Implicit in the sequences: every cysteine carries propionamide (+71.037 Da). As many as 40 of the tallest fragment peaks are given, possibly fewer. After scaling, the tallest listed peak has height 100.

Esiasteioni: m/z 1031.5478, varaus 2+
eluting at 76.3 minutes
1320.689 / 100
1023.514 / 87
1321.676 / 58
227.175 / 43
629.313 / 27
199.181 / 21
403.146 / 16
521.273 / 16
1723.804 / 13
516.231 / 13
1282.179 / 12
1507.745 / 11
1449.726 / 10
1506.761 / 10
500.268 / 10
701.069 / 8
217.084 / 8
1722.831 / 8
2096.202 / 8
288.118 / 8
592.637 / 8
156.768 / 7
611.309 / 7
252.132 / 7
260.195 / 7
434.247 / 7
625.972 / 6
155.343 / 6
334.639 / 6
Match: ILIDTGEPSIPEYISCLK
Estimated confidence: 0.90
Other possibilities: n/a
PTMs: only the fixed ones; Formula: C93H152N20O30S; Calculated mass: 2061.0704 Da; Mass error: +5.2 ppm; Matched intensity: 61%; Backbone bonds with an ion: 9 of 17; Taxon: Bos taurus; Stretches of unproven order: D4-T5, P8-I10, P11-I14, L17-K18
Annotation: 260.195 is y2; 434.247 is y3; 521.273 is y4; 1023.514 is y8; 1320.689 is y11; 1449.726 is y12; 1506.761 is y13; 1722.831 is y15; 227.175 is b2; 199.181 is a2; 288.118 is int(TGE); 403.146 is int(DTGE)

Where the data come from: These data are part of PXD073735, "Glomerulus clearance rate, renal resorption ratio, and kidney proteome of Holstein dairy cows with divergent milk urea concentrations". The specimen is from Bos taurus. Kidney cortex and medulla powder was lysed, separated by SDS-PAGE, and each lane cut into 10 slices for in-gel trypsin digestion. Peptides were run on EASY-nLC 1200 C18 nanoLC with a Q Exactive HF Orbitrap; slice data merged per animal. Sample details: strain: German Holstein; material: kidney cortex and medulla; medium: total mixed ration, 15% crude protein. Digestion was done with trypsin. MS instrument: Q Exactive HF.